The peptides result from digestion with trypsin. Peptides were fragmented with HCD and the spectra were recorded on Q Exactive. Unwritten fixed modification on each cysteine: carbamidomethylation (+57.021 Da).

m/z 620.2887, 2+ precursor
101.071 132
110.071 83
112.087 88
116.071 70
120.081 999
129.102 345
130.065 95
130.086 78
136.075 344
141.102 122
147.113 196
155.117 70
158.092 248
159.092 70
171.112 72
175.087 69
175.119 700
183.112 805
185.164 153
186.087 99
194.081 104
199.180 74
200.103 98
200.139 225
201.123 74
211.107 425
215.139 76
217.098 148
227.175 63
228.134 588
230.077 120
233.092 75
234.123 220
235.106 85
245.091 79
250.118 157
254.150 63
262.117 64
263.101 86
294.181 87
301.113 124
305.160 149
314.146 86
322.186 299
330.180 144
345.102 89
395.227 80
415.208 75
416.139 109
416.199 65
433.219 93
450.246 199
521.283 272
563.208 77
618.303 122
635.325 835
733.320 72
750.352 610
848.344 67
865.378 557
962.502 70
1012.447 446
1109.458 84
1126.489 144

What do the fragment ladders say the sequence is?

The neutral mass calculated from the precursor m/z 620.2887 and charge 2+ is 1238.563 Da.

y series | from C-terminus | start H2O + H+ (19.018):
y1 175.119: +156.101 = R
y2 322.186: +147.067 = F
y3 450.246: +128.060 = Q
y4 521.283: +71.037 = A
y5 635.325: +114.042 = N
y6 750.352: +115.027 = D
y7 865.378: +115.026 = D
y8 1012.447: +147.069 = F
y9 1126.489: +114.042 = N
The whole peptide (MH+) lies 113.08 above the last y ion, matching L/I

Match: LNFDDNAQFR, calculated mass 1238.568 Da. The steps do not tell L from I, so the letters chosen there are not shown by the ladders.

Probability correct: 99%
Matched peaks: imm F 120.081, y5+ 635.325, y1+ 175.119, y6+ 750.352, b2+ 228.134, y7+ 865.378, y8+ 1012.447, b2-NH3+ 211.107, y2+ 322.186, y4+ 521.283, y1-NH3+ 158.092, a2+ 200.139, internal-NF-CO 234.123, y3+ 450.246, y2-NH3+ 305.160, y9+ 1126.489, imm Q 101.071, internal-DNA 301.113, y5-NH3+ 618.303, internal-DN 230.077, internal-DDNA 416.139, internal-NA 186.087, internal-AQ 200.103, y3-NH3+ 433.219, internal-DDN 345.102, imm R-NH3 112.087, internal-NAQ 314.146, internal-FD 263.101, internal-FD-CO 235.106, y9-NH3+ 1109.458, y6-NH3+ 733.320, y7-NH3+ 848.344, internal-NF 262.117